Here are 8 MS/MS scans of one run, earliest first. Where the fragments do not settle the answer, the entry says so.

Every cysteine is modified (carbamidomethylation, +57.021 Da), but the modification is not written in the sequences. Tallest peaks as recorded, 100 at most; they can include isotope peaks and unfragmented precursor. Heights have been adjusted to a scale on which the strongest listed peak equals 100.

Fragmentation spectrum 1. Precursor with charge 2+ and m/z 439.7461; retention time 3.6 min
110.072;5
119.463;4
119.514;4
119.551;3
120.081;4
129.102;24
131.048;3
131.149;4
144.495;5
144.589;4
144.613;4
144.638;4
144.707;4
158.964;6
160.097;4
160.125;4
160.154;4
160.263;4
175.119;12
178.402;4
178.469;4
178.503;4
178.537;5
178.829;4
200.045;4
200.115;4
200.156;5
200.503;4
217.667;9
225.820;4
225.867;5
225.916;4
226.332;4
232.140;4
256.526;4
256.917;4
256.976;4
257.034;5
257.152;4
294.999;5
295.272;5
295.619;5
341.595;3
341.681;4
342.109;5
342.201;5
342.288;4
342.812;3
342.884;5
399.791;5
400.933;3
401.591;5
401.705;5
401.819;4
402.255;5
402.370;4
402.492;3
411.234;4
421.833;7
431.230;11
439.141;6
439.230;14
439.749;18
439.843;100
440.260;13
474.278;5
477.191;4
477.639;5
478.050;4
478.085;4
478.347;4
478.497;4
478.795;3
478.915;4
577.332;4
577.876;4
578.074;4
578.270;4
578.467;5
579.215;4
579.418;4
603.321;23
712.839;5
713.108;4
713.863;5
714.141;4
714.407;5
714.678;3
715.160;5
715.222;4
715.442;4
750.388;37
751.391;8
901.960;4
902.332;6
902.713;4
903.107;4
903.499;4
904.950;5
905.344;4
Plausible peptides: not identified
Measured neutral mass: 877.478 Da

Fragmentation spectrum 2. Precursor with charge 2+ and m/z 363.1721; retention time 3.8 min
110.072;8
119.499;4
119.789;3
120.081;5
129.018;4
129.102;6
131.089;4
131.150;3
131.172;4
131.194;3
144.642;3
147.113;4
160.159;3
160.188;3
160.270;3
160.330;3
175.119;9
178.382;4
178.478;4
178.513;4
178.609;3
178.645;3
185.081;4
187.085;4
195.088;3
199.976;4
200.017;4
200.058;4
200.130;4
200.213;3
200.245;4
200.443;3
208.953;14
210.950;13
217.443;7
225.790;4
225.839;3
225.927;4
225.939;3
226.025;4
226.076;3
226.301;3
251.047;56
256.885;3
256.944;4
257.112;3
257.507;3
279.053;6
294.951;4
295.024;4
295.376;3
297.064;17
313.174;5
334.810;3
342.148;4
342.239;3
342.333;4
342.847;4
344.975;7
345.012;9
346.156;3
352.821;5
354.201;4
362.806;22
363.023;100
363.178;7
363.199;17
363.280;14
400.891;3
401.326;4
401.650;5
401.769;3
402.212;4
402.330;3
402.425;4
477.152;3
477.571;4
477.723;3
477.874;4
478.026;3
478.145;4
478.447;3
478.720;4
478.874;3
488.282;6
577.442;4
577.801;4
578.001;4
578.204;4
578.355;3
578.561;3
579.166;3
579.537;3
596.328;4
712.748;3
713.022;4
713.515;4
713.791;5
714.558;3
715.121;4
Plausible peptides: no confident match
Measured neutral mass: 724.330 Da

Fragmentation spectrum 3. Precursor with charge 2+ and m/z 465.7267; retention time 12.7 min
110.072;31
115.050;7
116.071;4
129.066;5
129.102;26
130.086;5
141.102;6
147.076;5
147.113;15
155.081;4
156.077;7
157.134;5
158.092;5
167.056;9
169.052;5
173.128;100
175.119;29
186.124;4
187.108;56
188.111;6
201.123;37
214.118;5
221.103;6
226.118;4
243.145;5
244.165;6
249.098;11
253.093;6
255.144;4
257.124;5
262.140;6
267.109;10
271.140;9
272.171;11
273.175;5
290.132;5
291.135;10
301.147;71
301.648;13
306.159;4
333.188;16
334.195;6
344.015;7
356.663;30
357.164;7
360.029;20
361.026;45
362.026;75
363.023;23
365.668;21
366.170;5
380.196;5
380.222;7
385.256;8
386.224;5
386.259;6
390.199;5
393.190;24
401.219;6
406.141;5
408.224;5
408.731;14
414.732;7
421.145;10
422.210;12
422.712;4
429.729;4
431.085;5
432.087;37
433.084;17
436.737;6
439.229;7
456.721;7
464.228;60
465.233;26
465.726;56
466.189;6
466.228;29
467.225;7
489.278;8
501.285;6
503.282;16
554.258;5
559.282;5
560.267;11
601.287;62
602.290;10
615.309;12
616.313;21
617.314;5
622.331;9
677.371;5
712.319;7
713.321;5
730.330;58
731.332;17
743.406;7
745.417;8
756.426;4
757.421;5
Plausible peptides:
- SLEHASMR (85%)
- another sequence or form (15%)
Protein: CTP synthase (A0A0F7SNE7)
Species: Phaffia rhodozyma
Measured neutral mass: 929.439 Da
Peaks accounted for:
- 175.119: y1+
- 306.159: y2+
- 393.190: y3+
- 601.287: y5+
- 301.147: y5++
- 730.330: y6+
- 365.668: y6++
- 422.210: y7++
- 201.123: b2+
- 158.092: y1-NH3+
- 712.319: y6-H2O+
- 356.663: y6-H2O++
- 173.128: a2+
- 456.721: parent-H2O++
- 465.726: parent++
- 110.072: immonium H
- 301.648: y5++ iso1
- 357.164: y6-H2O++ iso1
- 366.170: y6++ iso1
- 422.712: y7++ iso1
- 466.228: parent++ iso1
- 602.290: y5+ iso1
- 713.321: y6-H2O+ iso1
- 731.332: y6+ iso1

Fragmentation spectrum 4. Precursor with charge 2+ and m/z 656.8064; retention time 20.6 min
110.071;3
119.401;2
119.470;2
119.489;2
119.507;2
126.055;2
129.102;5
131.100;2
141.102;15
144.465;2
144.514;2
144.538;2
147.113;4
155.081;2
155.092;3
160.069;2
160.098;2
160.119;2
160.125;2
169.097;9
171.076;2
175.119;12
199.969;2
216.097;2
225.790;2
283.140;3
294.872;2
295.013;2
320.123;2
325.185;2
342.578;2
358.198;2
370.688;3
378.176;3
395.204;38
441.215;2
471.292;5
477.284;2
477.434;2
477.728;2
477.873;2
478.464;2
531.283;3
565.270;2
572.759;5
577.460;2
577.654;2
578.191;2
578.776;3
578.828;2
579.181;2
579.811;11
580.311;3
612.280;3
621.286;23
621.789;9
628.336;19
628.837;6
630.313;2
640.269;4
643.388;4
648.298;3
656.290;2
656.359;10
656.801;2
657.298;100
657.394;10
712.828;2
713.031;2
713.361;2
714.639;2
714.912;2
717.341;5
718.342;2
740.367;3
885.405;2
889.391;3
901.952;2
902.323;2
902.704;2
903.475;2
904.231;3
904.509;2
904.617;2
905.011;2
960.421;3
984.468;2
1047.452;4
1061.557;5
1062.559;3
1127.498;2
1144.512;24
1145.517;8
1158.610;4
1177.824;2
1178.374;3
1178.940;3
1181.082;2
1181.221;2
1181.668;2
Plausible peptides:
- APPSAGDSFNGHR (98%)
Protein: RNA helicase (A0A0F7SFG0)
Species: Phaffia rhodozyma
Measured neutral mass: 1311.598 Da
Peaks accounted for:
- 175.119: y1+
- 630.313: y5+
- 717.341: y6+
- 889.391: y8+
- 960.421: y9+
- 1047.452: y10+
- 1144.512: y11+
- 572.759: y11++
- 621.286: y12++
- 169.097: b2+
- 612.280: y12-H2O++
- 141.102: a2+
- 656.801: parent++
- 216.097: internal SAG
- 110.071: immonium H
- 621.789: y12++ iso1
- 718.342: y6+ iso1
- 1145.517: y11+ iso1

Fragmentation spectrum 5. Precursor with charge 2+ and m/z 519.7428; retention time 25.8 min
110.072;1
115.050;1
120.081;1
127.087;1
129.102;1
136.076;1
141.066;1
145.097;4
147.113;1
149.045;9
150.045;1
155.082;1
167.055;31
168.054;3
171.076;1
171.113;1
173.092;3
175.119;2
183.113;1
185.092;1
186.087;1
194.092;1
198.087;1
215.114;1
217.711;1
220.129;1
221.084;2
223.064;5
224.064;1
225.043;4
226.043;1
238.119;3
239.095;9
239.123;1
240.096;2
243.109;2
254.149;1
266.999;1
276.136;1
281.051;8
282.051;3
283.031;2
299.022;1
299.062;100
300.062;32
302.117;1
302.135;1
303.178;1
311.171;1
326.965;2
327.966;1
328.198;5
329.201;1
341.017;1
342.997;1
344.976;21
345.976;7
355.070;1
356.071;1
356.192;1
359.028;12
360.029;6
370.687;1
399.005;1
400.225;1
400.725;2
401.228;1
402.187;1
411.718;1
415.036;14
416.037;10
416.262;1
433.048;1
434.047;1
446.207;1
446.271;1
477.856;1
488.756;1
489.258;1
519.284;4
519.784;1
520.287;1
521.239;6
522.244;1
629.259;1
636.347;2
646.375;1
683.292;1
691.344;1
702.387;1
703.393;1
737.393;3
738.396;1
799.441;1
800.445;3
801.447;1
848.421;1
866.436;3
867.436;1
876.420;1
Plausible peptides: no peptide assigned
Measured neutral mass: 1037.471 Da

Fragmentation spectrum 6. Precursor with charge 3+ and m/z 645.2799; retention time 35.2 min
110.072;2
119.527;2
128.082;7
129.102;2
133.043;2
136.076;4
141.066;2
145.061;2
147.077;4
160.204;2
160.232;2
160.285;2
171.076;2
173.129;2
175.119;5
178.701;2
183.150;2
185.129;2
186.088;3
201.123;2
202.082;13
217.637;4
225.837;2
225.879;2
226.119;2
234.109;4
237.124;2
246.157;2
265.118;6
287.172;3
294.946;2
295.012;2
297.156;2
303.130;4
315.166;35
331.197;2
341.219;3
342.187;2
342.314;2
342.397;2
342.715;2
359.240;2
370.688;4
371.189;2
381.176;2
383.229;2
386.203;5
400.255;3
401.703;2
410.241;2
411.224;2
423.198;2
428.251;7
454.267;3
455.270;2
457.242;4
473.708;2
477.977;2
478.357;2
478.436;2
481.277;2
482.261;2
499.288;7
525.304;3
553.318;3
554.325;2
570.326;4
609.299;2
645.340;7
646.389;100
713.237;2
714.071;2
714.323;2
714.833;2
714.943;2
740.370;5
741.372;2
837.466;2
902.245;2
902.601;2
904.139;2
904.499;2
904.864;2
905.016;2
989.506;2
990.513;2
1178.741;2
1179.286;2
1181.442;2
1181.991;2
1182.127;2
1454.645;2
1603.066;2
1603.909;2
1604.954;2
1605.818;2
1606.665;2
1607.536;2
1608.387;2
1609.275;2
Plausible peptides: unidentified
Measured neutral mass: 1932.818 Da

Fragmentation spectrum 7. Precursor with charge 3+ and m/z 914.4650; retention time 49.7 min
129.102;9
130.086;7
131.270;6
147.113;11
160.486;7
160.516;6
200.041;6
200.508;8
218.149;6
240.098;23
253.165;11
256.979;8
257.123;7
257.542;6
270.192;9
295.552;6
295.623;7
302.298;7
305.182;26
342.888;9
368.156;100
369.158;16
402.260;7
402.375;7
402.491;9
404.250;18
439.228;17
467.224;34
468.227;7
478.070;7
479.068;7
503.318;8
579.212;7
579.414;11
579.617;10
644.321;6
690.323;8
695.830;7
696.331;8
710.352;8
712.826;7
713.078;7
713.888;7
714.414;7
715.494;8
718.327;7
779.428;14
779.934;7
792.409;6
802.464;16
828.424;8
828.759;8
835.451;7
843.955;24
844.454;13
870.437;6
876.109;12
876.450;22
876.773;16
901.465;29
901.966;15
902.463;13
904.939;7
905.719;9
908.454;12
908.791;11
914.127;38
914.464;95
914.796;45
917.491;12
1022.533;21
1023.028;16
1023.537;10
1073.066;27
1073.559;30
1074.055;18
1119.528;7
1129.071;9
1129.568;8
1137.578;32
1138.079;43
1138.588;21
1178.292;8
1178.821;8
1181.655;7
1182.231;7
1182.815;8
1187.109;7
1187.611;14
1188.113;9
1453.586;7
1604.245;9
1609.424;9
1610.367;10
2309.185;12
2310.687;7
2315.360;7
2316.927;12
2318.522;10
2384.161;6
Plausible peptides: unidentified
Measured neutral mass: 2740.373 Da

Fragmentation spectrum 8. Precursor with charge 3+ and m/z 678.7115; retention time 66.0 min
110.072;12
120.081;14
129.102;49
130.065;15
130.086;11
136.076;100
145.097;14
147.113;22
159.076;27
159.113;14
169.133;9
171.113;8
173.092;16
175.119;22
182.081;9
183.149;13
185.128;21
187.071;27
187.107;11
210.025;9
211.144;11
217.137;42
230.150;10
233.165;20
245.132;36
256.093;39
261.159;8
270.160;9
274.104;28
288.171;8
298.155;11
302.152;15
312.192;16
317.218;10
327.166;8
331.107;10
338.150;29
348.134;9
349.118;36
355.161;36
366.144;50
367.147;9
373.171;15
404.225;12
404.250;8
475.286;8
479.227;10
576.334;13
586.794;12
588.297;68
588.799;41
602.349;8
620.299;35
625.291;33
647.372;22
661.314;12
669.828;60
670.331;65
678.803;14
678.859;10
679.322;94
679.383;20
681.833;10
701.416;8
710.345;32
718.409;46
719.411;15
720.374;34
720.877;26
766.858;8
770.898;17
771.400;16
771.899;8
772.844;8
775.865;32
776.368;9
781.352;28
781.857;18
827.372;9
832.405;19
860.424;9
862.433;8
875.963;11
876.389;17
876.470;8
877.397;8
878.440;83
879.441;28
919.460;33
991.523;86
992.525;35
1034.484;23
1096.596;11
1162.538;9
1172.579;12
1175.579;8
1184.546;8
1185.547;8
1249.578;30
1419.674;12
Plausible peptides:
- LAVPITPVAPAKPGSMNAGSR (75%)
- another sequence or form (25%)
Measured neutral mass: 2033.113 Da
Peaks accounted for:
- 175.119: y1+
- 1172.579: y12+
- 586.794: y12++
- 720.374: y15++
- 770.898: y16++
- 875.963: y18++
- 185.128: b2+
- 720.877: y15++ iso1
- 771.400: y16++ iso1
- 771.899: y16++ iso2
- 876.470: y18++ iso1

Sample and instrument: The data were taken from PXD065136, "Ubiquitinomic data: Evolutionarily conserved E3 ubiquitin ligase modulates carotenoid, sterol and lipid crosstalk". Species of origin: Phaffia rhodozyma. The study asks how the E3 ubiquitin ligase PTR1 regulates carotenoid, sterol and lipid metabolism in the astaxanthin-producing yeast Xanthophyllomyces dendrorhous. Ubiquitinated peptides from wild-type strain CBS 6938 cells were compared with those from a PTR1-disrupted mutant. Sample conditions: strain: CBS 6938; genotype: wild type; material: cells; time: 12 h culture; extract: K-ε-GG ubiquitin remnant peptide enrichment. The digest was prepared with trypsin. The instrument in this experiment was Q Exactive HF-X; ions were fragmented by HCD.